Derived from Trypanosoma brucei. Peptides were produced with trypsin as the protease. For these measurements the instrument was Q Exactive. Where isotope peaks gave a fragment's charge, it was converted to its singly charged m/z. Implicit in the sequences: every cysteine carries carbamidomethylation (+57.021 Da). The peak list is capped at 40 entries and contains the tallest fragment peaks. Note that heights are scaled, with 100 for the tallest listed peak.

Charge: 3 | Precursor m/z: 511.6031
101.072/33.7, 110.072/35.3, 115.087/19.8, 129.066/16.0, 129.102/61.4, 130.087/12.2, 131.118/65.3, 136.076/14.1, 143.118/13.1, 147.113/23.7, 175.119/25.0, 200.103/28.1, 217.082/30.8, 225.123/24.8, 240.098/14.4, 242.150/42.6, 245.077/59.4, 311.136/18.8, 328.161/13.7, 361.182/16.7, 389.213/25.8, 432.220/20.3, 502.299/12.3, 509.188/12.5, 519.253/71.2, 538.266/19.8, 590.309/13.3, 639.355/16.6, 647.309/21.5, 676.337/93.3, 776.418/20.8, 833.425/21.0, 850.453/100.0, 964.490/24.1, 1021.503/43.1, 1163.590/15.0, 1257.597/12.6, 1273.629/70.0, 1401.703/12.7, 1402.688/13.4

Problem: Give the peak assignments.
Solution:
ion	m/z
y1 +K	147.113
y4 +GNA	389.213
y5 +L	502.299
y6 +H	639.355
y8 +PN	850.453
y9 +N	964.490
y11 +AQ	1163.590
b2 +LQ	242.150
y1-H2O	129.102
y1-NH3	130.087
y8-NH3	833.425
y10-NH3++	538.266
y13-NH3	1402.688
b2-NH3	225.123
int(QQA)	328.161
imm Q	101.072
imm H	110.072

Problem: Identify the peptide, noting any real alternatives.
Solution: LQQAQNPNHLGNAK (prob. 0.99)

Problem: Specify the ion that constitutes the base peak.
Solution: What appears at m/z 850.453 is y8, namely the last 8 residues (PNHLGNAK), charge 1+.

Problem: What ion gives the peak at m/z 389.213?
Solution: Peak m/z 389.213 -> y4: the last 4 residues (GNAK), charge 1+.

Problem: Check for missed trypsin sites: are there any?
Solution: No missed cleavages.